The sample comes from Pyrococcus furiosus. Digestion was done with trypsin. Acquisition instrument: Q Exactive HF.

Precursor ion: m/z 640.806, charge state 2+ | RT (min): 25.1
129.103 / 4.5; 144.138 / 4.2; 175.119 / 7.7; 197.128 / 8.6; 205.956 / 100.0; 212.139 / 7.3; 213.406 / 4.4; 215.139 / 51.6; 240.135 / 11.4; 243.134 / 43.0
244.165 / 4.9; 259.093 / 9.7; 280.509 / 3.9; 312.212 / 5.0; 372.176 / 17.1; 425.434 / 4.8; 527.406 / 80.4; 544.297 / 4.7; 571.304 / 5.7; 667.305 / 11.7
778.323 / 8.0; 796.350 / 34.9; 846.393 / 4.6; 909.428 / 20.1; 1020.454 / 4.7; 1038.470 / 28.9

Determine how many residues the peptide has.
The peptide has 10 residues.

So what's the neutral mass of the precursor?
1279.597 Da, i.e. (m/z − 1.00728) × 2.

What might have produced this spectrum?
  LEEIEEEYAR | 99%

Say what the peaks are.
175.119 = y1; 215.139 = a2; 243.134 = b2; 259.093 = int EE; 372.176 = b3; 667.305 = y5; 796.350 = y6; 909.428 = y7; 1020.454 = y8-H2O; 1038.470 = y8